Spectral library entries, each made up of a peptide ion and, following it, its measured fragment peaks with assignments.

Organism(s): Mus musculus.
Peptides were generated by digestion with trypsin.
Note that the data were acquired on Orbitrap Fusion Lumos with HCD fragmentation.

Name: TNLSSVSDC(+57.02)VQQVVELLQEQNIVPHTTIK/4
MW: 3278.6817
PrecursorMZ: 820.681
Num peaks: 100
159.113 33
178.221 49
178.238 36
200.139 34 int(NL-CO)
216.099 334 b2
228.134 71 int(NL)
229.119 38 int(VE)
240.098 46
242.150 48 int(LQ)
257.125 79 int(QQ)
329.183 155 b3
339.166 41
342.203 61 int(VEL)
348.706 42 y6++
356.194 35 int(VQQ)
361.246 58 y3
363.099 49 int(SDC(+57.02))
372.153 32 int(EQN)
416.216 81 b4
437.199 36
462.167 34 int(VSDC(+57.02))
462.294 45 y4
485.238 77 b5-H2O
486.737 50
550.302 34 int(PHTTI)
566.295 42
567.286 75
584.308 168 b6-H2O
585.302 73
590.227 65
596.273 39
599.353 37 y5
602.317 151 b6
613.306 32
640.356 37 y11++
660.305 134
695.370 36
695.876 73 y12-NH3++
696.407 999 y6
704.386 104 y12++
709.847 75
712.381 38
718.286 83
734.073 81
757.486 72
760.926 154 y13++
795.477 355 y7
804.382 50 b8
817.345 57
817.498 101
817.970 84
840.444 39
872.991 54 y15-H2O++
873.409 71
881.989 222 y15++
908.556 73 y8
923.019 61 y16-NH3++
931.527 493 y16++
939.523 32
946.402 51 b9-H2O
947.380 37 b9-NH3
954.467 32
964.407 113 b9
968.486 40
972.506 37
981.064 248 y17++
1022.604 151 y9
1036.088 37 y18-H2O++
1036.581 105 y18-NH3++
1045.094 236 y18++
1045.610 257
1063.475 102 b10
1067.574 123
1090.485 40
1092.103 74
1100.103 32 y19-H2O++
1100.618 112 y19-NH3++
1101.102 101
1109.123 175 y19++
1133.636 43 y10-NH3
1150.659 128 y10
1159.165 40
1166.651 110
1167.641 49
1174.532 45
1191.540 53 b11
1279.707 150 y11
1280.731 76
1294.701 41
1302.588 36
1319.595 66 b12
1339.705 75 y23++
1390.735 55 y12-NH3
1393.780 42
1407.756 111 y12
1418.681 52
1483.808 38
1520.852 72 y13
1521.829 40
1989.003 33
Certainty: very high, 99%

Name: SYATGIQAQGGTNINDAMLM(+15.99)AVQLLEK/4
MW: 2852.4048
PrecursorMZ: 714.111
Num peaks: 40
120.081 144
128.432 86
130.086 117 y1-NH3
136.076 191 immonium Y
147.113 191 y1
159.077 116 int(TG)
178.217 227
178.236 442
197.014 125
223.109 999 a2
251.103 471 b2
258.144 135 y2-H2O
276.156 153 y2
278.083 124
313.188 263 int(IQA)
322.143 211 b3
355.000 125
480.212 169 b5
500.214 186
502.324 286 y4
536.975 124
541.895 122
564.293 134
593.297 264 b6
630.383 291 y5
639.316 129
721.358 197 b7
729.311 127
729.454 500 y6
800.492 671 y7
809.383 143
820.989 158
871.379 144
947.530 746 y8
1060.615 746 y9
1061.602 262
1191.654 352 y10
1262.713 183 y11
1380.701 163
1491.789 216 y13
Certainty: very high, 99%

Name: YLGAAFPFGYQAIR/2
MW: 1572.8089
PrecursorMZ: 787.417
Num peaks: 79
110.071 39
120.080 113 immonium F
129.102 55
131.420 36
133.043 59
135.150 29
135.819 34
136.075 175 immonium Y
143.118 50
147.113 52
150.736 33
156.533 36
171.113 54
173.128 132
178.234 92
185.055 46
185.165 171
187.107 40
194.763 43
213.160 113
219.111 50
226.119 47
245.187 236
249.160 163 a2
276.066 103
277.156 82 b2
283.143 50
298.178 53
334.178 83 b3
377.220 67
391.093 70
409.207 68
448.257 44 a5
476.253 118 b5
492.257 112
506.121 95
608.703 48
623.326 45 b6
634.180 108
691.336 57
707.390 60 y6
726.368 52
730.886 56
744.388 89
747.379 53
765.889 63
766.401 91
781.371 54
790.413 69
799.435 472
804.413 67
830.924 65
843.400 53
843.956 50
854.458 81 y7
854.951 162
886.470 65
900.972 54
901.921 55
944.496 80
951.508 999 y8
951.973 65
952.496 160
957.086 54
957.526 78
985.483 58
996.505 68
1008.497 86
1043.032 66
1058.555 106
1067.528 72
1098.584 301 y9
1129.544 59
1169.614 179 y10
1187.628 94
1193.558 62
1211.562 68
1297.663 270 y12
1300.692 77
Certainty: very high, 99%